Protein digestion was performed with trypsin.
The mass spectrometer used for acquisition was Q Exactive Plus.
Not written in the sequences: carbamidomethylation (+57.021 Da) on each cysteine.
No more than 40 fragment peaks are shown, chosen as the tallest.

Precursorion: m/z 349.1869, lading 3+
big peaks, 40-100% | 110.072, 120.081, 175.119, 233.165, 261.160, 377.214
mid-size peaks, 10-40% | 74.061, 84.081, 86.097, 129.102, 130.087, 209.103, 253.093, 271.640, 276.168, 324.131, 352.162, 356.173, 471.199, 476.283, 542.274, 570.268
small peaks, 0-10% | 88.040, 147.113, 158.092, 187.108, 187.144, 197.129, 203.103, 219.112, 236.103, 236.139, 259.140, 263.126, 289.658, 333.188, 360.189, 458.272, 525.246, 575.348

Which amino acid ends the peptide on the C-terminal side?
That is arginine (R).

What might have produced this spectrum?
{"FAHN(+0.98)VVTTR": 0.99}

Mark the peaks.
{"74.061": "imm T", "110.072": "imm H", "120.081": "imm F", "158.092": "y1-NH3", "175.119": "y1", "203.103": "int. TT", "209.103": "int. AH", "219.112": "b2", "236.103": "b4²⁺", "253.093": "int. HN(+0.98)", "259.140": "y2-NH3", "276.168": "y2", "324.131": "int. AHN(+0.98)", "352.162": "int. HN(+0.98)V", "356.173": "b3", "360.189": "y3-NH3", "377.214": "y3", "458.272": "y4-H2O", "471.199": "b4", "476.283": "y4", "542.274": "a5", "570.268": "b5", "575.348": "y5"}

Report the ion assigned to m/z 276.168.
The ion observed at m/z 276.168 is y2. It represents the last 2 residues (TR), charge 1+.

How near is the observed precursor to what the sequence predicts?
The calculated m/z is 349.1857, so the error is +3.5 ppm.